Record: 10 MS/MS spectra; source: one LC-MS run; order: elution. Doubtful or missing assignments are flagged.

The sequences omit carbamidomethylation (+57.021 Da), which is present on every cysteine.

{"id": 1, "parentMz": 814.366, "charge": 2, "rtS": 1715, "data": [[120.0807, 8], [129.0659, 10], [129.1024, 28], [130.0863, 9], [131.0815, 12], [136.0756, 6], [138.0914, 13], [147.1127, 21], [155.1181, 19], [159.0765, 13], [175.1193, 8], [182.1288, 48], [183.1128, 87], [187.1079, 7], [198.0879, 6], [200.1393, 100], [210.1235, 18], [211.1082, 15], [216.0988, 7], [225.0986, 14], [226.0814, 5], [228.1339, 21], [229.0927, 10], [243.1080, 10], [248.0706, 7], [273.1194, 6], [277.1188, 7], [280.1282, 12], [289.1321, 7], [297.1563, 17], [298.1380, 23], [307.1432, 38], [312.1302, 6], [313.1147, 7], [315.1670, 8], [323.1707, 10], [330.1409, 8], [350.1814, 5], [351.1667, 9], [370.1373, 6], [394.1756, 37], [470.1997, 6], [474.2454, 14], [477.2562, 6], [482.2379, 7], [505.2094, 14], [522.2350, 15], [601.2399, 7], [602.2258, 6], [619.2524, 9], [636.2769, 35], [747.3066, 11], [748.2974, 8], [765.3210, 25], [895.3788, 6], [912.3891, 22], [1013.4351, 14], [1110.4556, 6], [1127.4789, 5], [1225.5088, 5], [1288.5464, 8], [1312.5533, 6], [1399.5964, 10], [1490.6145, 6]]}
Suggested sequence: QVSANNTFENQSCK picked at isotope +1
Confidence in the match: 99%
Calculated mass: 1625.7104 Da
Explained intensity: 66%
Order taken from the database: Q1-V2, A4-N5
Annotated peaks:
200.1393: a2
307.1432: y2
394.1756: y3
636.2769: y5
129.1024: y1-H2O
765.3210: y6
298.1380: b3-NH3
912.3891: y7
228.1339: b2
147.1127: y1
210.1235: b2-H2O
297.1563: b3-H2O
211.1082: b2-NH3
522.2350: y4
505.2094: y4-NH3
1013.4351: y8
159.0765: int. SA
131.0815: int. SA-CO
747.3066: y6-H2O
1399.5964: y12
243.1080: int. NQ
229.0927: int. NN
130.0863: y1-NH3
619.2524: y5-NH3
748.2974: y6-NH3
120.0807: F immonium
330.1409: int. NNT
315.1670: b3
277.1188: int. FE
248.0706: int. SC
482.2379: b5-H2O
187.1079: int. VS
216.0988: int. NT
289.1321: y2-H2O
198.0879: int. NT-H2O
1110.4556: y9-NH3
1312.5533: y11
273.1194: int. SAN
312.1302: int. NNT-H2O
1127.4789: y9

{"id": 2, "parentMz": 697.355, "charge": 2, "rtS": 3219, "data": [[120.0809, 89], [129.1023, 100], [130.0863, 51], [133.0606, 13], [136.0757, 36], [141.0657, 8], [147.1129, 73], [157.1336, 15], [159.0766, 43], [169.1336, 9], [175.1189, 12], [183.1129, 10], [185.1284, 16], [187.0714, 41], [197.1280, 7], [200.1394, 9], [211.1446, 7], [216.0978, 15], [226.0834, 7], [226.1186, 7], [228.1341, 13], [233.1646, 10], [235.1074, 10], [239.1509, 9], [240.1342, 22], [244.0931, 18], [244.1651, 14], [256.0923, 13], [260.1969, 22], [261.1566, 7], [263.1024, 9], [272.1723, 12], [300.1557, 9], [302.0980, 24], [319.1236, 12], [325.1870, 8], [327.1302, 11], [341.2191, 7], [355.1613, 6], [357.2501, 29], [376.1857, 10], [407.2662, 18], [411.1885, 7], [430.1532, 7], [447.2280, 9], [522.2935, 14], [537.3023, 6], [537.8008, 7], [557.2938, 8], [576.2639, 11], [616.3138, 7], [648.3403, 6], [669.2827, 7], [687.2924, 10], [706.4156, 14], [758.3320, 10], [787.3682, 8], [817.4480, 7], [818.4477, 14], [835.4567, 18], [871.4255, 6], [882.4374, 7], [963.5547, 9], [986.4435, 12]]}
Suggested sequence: DADQKEAIDFIK picked at isotope +1
Confidence in the match: 99%
Calculated mass: 1391.6933 Da
Explained intensity: 66%
Order taken from the database: D1-A2
Annotated peaks:
129.1023: y1-H2O
120.0809: F immonium
147.1129: y1
130.0863: y1-NH3
159.0766: a2
187.0714: b2
302.0980: b3
260.1969: y2
407.2662: y3
835.4567: y7
244.0931: int. DQ
185.1284: int. AI
157.1336: int. AI-CO
216.0978: int. DQ-CO
706.4156: y6
522.2935: y4
818.4477: y7-H2O iso1
986.4435: b9
687.2924: b6
235.1074: int. DF-CO
376.1857: int. IDF
758.3320: b7
963.5547: y8
300.1557: int. AID
263.1024: int. DF
430.1532: b4
669.2827: b6-H2O
817.4480: y7-H2O
537.8008: y9-NH3²⁺
537.3023: y9-H2O²⁺
871.4255: b8

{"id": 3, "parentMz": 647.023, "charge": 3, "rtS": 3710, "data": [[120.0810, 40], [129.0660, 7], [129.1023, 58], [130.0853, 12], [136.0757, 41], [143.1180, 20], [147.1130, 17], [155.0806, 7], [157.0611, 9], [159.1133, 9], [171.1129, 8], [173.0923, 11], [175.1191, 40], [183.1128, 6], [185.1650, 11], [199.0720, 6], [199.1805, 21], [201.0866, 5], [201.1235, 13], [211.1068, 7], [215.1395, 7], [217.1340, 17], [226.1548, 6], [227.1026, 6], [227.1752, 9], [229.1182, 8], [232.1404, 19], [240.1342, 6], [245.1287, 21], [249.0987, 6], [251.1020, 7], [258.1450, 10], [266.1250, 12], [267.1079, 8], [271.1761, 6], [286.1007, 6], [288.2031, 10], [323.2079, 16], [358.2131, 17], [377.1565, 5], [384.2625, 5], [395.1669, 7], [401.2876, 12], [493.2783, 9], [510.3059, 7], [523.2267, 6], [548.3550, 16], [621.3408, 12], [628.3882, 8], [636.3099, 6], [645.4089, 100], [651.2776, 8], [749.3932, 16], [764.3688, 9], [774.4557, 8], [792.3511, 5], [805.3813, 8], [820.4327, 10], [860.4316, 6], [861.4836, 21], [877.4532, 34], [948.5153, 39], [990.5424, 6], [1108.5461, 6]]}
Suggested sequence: IIEHQQAGISSEPFLIR picked at isotope +1
Confidence in the match: 99%
Calculated mass: 1937.0371 Da
Explained intensity: 68%
Order taken from the database: E3-H4
Annotated peaks:
645.4089: y5
175.1191: y1
120.0810: F immonium
948.5153: y8
877.4532: b8
861.4836: y7
245.1287: int. PF
199.1805: a2
143.1180: int. GI-CO
358.2131: int. PFL
217.1340: int. PF-CO
323.2079: y5²⁺
548.3550: y4
749.3932: b6
201.1235: int. IS
621.3408: b5
266.1250: int. HQ
401.2876: y3
258.1450: int. GIS
288.2031: y2
820.4327: b7
227.1752: b2
493.2783: b4
171.1129: int. GI
628.3882: y5-NH3
267.1079: int. EH
774.4557: y6
129.0660: int. AG
395.1669: int. EHQ
240.1342: int. GIS-H2O
271.1761: y2-NH3
249.0987: int. EH-H2O
227.1026: int. EP
990.5424: b9
183.1128: int. IS-H2O
523.2267: int. EHQQ
860.4316: b8-NH3
377.1565: int. EHQ-H2O
384.2625: y3-NH3

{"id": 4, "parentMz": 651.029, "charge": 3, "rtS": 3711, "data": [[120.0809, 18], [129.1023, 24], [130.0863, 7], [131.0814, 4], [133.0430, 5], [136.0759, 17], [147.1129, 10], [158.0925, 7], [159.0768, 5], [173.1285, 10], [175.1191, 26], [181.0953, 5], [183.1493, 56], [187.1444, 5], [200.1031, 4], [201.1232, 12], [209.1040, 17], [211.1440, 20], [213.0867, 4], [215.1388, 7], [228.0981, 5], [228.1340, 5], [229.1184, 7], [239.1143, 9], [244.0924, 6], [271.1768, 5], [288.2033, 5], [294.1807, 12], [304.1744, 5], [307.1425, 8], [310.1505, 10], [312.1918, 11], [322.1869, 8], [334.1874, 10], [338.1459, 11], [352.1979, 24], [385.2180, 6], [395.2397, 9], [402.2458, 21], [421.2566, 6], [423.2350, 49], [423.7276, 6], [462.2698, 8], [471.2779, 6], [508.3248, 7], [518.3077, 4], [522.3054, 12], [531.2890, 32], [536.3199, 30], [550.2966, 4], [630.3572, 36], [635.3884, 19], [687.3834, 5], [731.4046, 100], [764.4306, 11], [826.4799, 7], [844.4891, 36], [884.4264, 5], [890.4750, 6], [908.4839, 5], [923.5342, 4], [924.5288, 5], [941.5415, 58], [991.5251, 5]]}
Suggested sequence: ITHALVESGTPLTVENLR picked at isotope +1
Confidence in the match: 99%
Calculated mass: 1949.0582 Da
Explained intensity: 82%
Order taken from the database: I1-T2, S8-G9
Annotated peaks:
731.4046: y6
941.5415: y8
183.1493: int. PL-CO
423.2350: b4
630.3572: y5
844.4891: y7
531.2890: y4
536.3199: b5
175.1191: y1
352.1979: b3
402.2458: y3
211.1440: int. PL
635.3884: b6
209.1040: int. HA
294.1807: int. TPL-H2O
201.1232: int. TV
312.1918: int. TPL
764.4306: b7
310.1505: int. THA
173.1285: int. TV-CO
334.1874: b3-H2O
239.1143: int. TH
395.2397: a4
462.2698: y8-H2O²⁺
322.1869: int. HAL
215.1388: b2
229.1184: int. VE
508.3248: a5
158.0925: y1-NH3
826.4799: y7-H2O
244.0924: int. EN
385.2180: y3-NH3
890.4750: b9-H2O
421.2566: int. HALV
471.2779: y8²⁺
271.1768: y2-NH3
187.1444: a2
908.4839: b9
288.2033: y2
228.1340: int. NL
991.5251: b10-H2O
159.0768: int. GT
131.0814: int. GT-CO
518.3077: b5-H2O
923.5342: y8-H2O

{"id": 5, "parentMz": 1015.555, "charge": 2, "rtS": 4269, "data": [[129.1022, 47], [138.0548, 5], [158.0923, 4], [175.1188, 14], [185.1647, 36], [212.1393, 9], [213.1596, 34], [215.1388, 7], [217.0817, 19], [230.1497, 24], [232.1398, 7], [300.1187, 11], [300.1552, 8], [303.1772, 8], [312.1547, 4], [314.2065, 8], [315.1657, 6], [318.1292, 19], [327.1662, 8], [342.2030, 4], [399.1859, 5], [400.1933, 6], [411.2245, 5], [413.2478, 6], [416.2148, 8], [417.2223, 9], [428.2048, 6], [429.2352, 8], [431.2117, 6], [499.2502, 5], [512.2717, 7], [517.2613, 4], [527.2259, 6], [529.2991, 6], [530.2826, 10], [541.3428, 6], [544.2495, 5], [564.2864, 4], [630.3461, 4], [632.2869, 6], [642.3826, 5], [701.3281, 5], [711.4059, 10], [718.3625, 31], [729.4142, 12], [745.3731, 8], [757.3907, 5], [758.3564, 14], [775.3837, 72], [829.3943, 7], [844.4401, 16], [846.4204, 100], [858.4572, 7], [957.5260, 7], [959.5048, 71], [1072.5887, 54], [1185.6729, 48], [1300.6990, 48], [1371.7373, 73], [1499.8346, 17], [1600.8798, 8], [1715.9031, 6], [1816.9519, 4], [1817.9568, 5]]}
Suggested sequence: VLTDTKADLLIAGPGFNAGR picked at isotope +1
Confidence in the match: 99%
Calculated mass: 2028.1004 Da
Explained intensity: 86%
Order taken from the database: V1-L2, P14-G15
Annotated peaks:
846.4204: y9
1371.7373: y14
775.3837: y8
959.5048: y10
1072.5887: y11
1300.6990: y13
1185.6729: y12
185.1647: a2
213.1596: b2
718.3625: y7
230.1497: int. TK
217.0817: int. TD
318.1292: int. TDT
1499.8346: y15
844.4401: b8
175.1188: y1
758.3564: y8-NH3
729.4142: b7
300.1187: int. TDT-H2O
530.2826: b5
711.4059: b7-H2O
212.1393: int. TK-H2O
417.2223: y4
429.2352: b4
300.1552: int. ADL
303.1772: y3
1600.8798: y16
416.2148: int. DTKA
314.2065: b3
829.3943: y9-NH3
512.2717: b5-H2O
957.5260: b9
232.1398: y2
858.4572: y17²⁺
215.1388: int. LT
400.1933: y4-NH3
431.2117: int. LTDT
315.1657: int. KAD
1715.9031: y17
1817.9568: y18 iso1
411.2245: b4-H2O
544.2495: int. PGFNAG
342.2030: int. DLL
1816.9519: y18
564.2864: y5
158.0923: y1-NH3

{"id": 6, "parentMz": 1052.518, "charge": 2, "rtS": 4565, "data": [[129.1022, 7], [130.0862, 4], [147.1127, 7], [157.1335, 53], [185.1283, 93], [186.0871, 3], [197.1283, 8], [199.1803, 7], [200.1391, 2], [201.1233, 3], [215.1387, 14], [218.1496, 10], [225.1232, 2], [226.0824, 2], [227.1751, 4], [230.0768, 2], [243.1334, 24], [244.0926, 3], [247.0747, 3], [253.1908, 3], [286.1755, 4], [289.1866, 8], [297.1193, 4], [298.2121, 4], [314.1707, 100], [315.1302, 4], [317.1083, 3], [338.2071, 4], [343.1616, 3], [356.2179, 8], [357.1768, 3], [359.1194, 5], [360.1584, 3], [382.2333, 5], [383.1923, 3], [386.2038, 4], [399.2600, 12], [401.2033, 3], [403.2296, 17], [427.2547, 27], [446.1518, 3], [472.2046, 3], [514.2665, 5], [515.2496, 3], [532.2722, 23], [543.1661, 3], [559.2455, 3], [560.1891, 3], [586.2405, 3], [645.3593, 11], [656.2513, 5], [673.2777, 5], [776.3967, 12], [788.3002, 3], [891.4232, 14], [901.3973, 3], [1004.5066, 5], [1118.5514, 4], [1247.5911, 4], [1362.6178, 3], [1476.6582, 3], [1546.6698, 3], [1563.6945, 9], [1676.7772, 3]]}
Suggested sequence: ALEIISNDENIDMIENAAK picked at isotope +1
Confidence in the match: 99%
Calculated mass: 2102.0201 Da
Explained intensity: 91%
Order taken from the database: A1-L2
Annotated peaks:
314.1707: b3
185.1283: b2
157.1335: a2
427.2547: b4
243.1334: int. LE
532.2722: y5
403.2296: y4
891.4232: y8
215.1387: int. LE-CO
776.3967: y7
399.2600: a4
645.3593: y6
218.1496: y2
1563.6945: y14
356.2179: int. LEI
289.1866: y3
129.1022: y1-H2O
147.1127: y1
199.1803: int. II-CO
359.1194: int. NDE
1004.5066: y9
514.2665: y5-H2O
315.1302: int. ENA
1118.5514: y10
286.1755: a3
338.2071: int. LEI-H2O
227.1751: int. II
1247.5911: y11
386.2038: y4-NH3
130.0862: y1-NH3
297.1193: int. ENA-H2O
1362.6178: y12
317.1083: int. SND
201.1233: y2-NH3
360.1584: int. IDM
357.1768: int. ENI
244.0926: int. EN
343.1616: int. NID
247.0747: int. DM
472.2046: int. DENI
515.2496: y5-NH3
1476.6582: y13
446.1518: int. SNDE
186.0871: int. NA
1676.7772: y15
1546.6698: y14-NH3
200.1391: y2-H2O
225.1232: int. LE-H2O
230.0768: int. ND
226.0824: int. EN-H2O

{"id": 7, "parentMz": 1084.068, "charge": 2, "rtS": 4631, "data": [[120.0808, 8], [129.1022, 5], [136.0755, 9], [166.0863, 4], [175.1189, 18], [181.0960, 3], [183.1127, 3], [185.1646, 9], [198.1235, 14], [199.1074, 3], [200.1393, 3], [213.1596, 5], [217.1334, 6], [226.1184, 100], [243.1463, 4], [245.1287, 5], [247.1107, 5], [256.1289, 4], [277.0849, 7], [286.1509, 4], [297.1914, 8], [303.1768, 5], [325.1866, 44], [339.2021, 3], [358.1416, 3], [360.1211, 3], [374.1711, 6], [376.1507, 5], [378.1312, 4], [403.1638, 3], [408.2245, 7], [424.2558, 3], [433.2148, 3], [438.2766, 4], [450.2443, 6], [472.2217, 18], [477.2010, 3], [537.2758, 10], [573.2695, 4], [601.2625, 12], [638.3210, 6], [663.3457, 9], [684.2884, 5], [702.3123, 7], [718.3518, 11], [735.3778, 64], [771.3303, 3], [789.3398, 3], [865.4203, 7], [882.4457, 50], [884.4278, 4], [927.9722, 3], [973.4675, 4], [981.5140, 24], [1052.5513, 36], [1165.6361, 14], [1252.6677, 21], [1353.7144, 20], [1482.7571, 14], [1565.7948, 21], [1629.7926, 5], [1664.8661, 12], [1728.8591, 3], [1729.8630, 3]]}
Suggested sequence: VLPQVM[Oxidation]ETSLAVFPTSFQR picked at isotope +1
Confidence in the match: 99%
Calculated mass: 2165.1191 Da
Explained intensity: 87%
Order taken from the database: V1-L2, P3-Q4
Annotated peaks:
226.1184: int. PQ
735.3778: y6
882.4457: y7
325.1866: int. PQV
1052.5513: y9
981.5140: y8
1252.6677: y11
1565.7948: y14-CH4SO
1353.7144: y12
175.1189: y1
472.2217: int. PQVM[Oxidation]
1482.7571: y13
198.1235: int. PQ-CO
1165.6361: y10
1664.8661: y15-CH4SO
601.2625: int. PQVM[Oxidation]E
718.3518: y6-NH3
537.2758: y4
185.1646: a2
120.0808: F immonium
277.0849: int. M[Oxidation]E
702.3123: int. PQVM[Oxidation]ET
865.4203: y7-NH3
217.1334: int. FP-CO
638.3210: y5
450.2443: y3
247.1107: int. VM[Oxidation]
245.1287: int. FP
1629.7926: y14
376.1507: int. VM[Oxidation]E
303.1768: y2
213.1596: b2
378.1312: int. M[Oxidation]ET
286.1509: y2-NH3
1729.8630: y15 iso1
358.1416: int. VM[Oxidation]E-H2O
433.2148: y3-NH3
477.2010: int. VM[Oxidation]ET
199.1074: int. PT
360.1211: int. M[Oxidation]ET-H2O
1728.8591: y15
181.0960: int. PT-H2O
339.2021: int. LPQ

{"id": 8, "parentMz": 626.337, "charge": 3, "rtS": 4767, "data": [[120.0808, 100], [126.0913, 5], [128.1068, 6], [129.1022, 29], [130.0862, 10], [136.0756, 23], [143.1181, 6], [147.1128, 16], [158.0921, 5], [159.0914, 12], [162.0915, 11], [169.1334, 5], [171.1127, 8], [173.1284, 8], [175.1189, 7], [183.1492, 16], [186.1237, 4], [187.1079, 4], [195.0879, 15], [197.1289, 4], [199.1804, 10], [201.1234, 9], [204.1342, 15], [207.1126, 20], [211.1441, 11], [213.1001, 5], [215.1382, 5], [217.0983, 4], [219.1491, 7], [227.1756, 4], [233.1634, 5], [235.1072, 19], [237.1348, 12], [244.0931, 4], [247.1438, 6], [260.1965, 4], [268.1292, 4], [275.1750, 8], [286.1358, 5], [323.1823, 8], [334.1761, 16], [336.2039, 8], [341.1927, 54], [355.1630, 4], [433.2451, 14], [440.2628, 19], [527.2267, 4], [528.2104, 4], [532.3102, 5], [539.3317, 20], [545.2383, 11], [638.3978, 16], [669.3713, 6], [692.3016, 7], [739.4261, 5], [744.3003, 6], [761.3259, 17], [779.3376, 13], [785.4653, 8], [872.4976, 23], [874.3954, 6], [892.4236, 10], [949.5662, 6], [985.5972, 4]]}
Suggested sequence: [Acetyl]-KDAGMFSLISFVVVHGK
Confidence in the match: 90%
Calculated mass: 1875.9917 Da
Explained intensity: 76%
Order taken from the database: A3-M5
Annotated peaks:
120.0808: F immonium
341.1927: y3
129.1022: y1-H2O
872.4976: y8
539.3317: y5
207.1126: int. FS-CO
235.1072: int. FS
440.2628: y4
761.3259: b7-H2O
334.1761: int. SFV
147.1128: y1
638.3978: y6
195.0879: int. HG
204.1342: y2
433.2451: int. SFVV
779.3376: b7
237.1348: int. VH
545.2383: b5
892.4236: b8
130.0862: y1-NH3
199.1804: int. LI-CO
201.1234: int. SL
785.4653: y7
173.1284: int. SL-CO
171.1127: b1
336.2039: int. VVH
323.1823: y3-H2O
219.1491: int. FV-CO
692.3016: b6
143.1181: a1
247.1438: int. FV
286.1358: b2
187.1079: y2-NH3
244.0931: int. DAG
527.2267: b5-H2O
227.1756: int. LI
528.2104: b5-NH3
186.1237: y2-H2O
217.0983: int. FS-H2O
268.1292: b2-H2O

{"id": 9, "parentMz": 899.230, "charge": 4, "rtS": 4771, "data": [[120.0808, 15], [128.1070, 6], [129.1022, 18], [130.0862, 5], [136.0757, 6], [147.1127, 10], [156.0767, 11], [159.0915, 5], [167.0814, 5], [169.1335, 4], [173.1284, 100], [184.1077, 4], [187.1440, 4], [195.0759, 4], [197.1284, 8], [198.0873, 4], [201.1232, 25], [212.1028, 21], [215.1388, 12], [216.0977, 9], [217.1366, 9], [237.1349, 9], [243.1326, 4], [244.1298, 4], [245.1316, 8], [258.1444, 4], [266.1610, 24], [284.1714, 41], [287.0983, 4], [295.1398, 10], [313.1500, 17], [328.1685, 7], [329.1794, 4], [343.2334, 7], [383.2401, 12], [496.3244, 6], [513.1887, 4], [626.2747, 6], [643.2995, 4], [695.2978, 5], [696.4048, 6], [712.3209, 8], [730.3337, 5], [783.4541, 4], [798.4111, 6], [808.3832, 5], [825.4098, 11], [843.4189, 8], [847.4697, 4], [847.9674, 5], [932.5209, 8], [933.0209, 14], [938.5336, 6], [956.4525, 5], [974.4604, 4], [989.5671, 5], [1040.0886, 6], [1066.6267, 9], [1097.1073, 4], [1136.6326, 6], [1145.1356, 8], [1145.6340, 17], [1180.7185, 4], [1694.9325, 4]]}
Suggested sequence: TVGNDTAALMLTNPNTLGLFETHIKEIAEIVHK picked at isotope +3
Confidence in the match: 75%
Also possible: TVGNDTAALMLTNPN[Deamidated]TLGLFETHIKEIAEIVHK picked at isotope +2 (10%); TVGNDTAALMLTN[Deamidated]PNTLGLFETHIKEIAEIVHK picked at isotope +2 (5%)
A deamidated peptide is hard to tell from a heavier isotope of the unmodified one.
Annotated peaks under the best match:
173.1284: a2
284.1714: y2
201.1232: b2
266.1610: y2-H2O
212.1028: int. NP
129.1022: y1-H2O
313.1500: int. TNP
1145.6340: y20²⁺ iso1
120.0808: F immonium
933.0209: y16²⁺ iso1
215.1388: int. LT
383.2401: y3
825.4098: b9-H2O
295.1398: int. TNP-H2O
147.1127: y1
216.0977: int. TN
237.1349: int. VH
1066.6267: y9
217.1366: int. LM-CO
712.3209: b8-H2O
932.5209: y16²⁺
245.1316: int. LM
843.4189: b9
197.1284: int. LT-H2O
1145.1356: y20²⁺
496.3244: y4
938.5336: y8
696.4048: y6
730.3337: b8
956.4525: b10-H2O
130.0862: y1-NH3
847.9674: y14²⁺ iso1
184.1077: int. NP-CO
244.1298: int. TAA
258.1444: b3
974.4604: b10
198.0873: int. TN-H2O
329.1794: int. LTN
187.1440: int. LT-CO
847.4697: y14²⁺
287.0983: int. GND
243.1326: int. EI

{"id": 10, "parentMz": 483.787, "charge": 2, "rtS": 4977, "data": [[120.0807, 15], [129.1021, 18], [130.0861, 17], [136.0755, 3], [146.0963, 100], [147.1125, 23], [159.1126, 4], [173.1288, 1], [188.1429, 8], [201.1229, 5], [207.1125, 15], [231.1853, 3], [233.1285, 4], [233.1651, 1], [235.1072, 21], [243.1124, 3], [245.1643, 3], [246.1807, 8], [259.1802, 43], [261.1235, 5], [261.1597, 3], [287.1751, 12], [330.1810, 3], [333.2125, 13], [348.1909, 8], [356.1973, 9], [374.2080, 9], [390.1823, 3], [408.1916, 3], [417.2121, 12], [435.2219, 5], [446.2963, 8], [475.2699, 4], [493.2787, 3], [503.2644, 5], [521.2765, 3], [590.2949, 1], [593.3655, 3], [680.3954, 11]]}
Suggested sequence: [Delta:H(2)C(2)]-IFSFLSVK
Confidence in the match: 90%
Calculated mass: 965.5586 Da
Explained intensity: 63%
Order taken from the database: I1-F2
Annotated peaks:
259.1802: a2
147.1125: y1
235.1072: int. FS
129.1021: y1-H2O
130.0861: y1-NH3
120.0807: F immonium
207.1125: int. FS-CO
333.2125: y3
287.1751: b2
680.3954: y6
374.2080: b3
356.1973: b3-H2O
246.1807: y2
348.1909: int. SFL
446.2963: y4
503.2644: b4-H2O
201.1229: int. LS
435.2219: int. SFLS
475.2699: p-NH3²⁺
330.1810: int. SFL-H2O
261.1597: int. FL
593.3655: y5
493.2787: a4
521.2765: b4
233.1651: int. FL-CO
173.1288: int. LS-CO

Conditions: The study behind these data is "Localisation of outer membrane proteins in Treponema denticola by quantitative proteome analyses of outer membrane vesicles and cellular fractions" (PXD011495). The sample analysed here came from Treponema denticola ATCC 35405. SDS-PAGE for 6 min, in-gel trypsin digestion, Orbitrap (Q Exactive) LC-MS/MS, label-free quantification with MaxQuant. Enzymatic digestion was performed using trypsin. These spectra were measured on Q Exactive.